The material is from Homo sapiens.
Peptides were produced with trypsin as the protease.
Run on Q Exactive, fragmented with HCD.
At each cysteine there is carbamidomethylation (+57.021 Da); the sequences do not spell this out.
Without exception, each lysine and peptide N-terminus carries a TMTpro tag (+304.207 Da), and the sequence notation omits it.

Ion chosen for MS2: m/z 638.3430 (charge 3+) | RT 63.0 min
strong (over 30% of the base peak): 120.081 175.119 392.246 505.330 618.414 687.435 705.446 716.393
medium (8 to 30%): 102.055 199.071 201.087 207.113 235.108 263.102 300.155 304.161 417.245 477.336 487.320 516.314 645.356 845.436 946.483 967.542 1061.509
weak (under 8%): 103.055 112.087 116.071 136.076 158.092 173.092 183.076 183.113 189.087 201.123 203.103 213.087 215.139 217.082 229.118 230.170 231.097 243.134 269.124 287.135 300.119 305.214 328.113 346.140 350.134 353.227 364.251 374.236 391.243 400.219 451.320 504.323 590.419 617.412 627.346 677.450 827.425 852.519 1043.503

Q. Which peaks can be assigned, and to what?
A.
ion	m/z
y1	175.119
y2	304.161
y3	417.245
y4	516.314
y5	645.356
y6	716.393
y7	845.436
y8	946.483
y9	1061.509
b1	392.246
b2	505.330
b3	618.414
b4	705.446
b5	852.519
b6	967.542
y1-NH3	158.092
y2-NH3	287.135
y3-NH3	400.219
y5-H2O	627.346
y7-H2O	827.425
y9-H2O	1043.503
b2-H2O	487.320
b4-H2O	687.435
a1	364.251
a2	477.336
a3	590.419
a4	677.450
EA-CO internal	173.092
EA-H2O internal	183.076
LS-H2O internal	183.113
DT-CO internal	189.087
DT-H2O internal	199.071
EA internal	201.087
LS internal	201.123
TE-CO internal	203.103
SF-CO internal	207.113
TE-H2O internal	213.087
LE-CO internal	215.139
DT internal	217.082
EV internal	229.118
TE internal	231.097
SF internal	235.108
LE internal	243.134
FD internal	263.102
AEV internal	300.155
SFD internal	350.134
immonium E	102.055
immonium R-NH3	112.087
immonium F	120.081
tag ion	305.214

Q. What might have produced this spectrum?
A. {"SILSFDTEAEVLER": "near certain, 99%"}

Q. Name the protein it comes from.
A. 4-trimethylaminobutyraldehyde dehydrogenase (ALDH9A1, P49189), residues 398 to 411.

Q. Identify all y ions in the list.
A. y1, y2, y3, y4, y5, y6, y7, y8 and y9.

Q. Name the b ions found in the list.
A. b1, b2, b3, b4, b5 and b6.